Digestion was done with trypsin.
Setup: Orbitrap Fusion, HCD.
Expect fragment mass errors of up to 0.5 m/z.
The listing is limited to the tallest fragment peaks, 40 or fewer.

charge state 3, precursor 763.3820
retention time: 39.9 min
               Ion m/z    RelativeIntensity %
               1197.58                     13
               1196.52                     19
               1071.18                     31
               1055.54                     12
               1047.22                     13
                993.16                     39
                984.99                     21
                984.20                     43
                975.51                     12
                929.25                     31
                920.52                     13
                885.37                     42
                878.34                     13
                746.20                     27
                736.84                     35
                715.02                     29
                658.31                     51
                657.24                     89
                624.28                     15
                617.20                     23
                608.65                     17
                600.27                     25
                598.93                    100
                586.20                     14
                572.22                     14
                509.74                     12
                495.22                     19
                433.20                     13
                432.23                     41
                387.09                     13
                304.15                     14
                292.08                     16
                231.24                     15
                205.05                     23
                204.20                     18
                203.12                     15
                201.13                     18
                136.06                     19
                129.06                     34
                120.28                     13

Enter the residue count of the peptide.
It contains 20 residues.

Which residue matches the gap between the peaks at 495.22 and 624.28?
For a gap of 129.06, the match is glutamate (E), with residue mass 129.04.

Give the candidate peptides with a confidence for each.
FGVQTDRVDQSAVNFEYKGK (prob. 99%)

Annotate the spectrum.
y7 at 885.37, b4 at 432.23, y17++ at 993.16, y1-H2O at 129.06, y16++ at 929.25, y19++ at 1071.18, b2 at 205.05, b11++ at 617.20, imm. Y at 136.06, y4 at 495.22, y2 at 204.20, y5 at 624.28, y10++ at 572.22, b3 at 304.15, y15+++ at 586.20, b4 13C at 433.20, y15++ at 878.34, b9++ at 509.74, y9 at 1055.54

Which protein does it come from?
Cortactin L homeolog (cttn.L, Q6GNQ0), residues 123 to 142; it is shared, with other genes numbering 1.

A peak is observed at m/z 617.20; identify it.
The ion observed at m/z 617.20 is b11++. It represents the first 11 residues (FGVQTDRVDQS), charge 2+.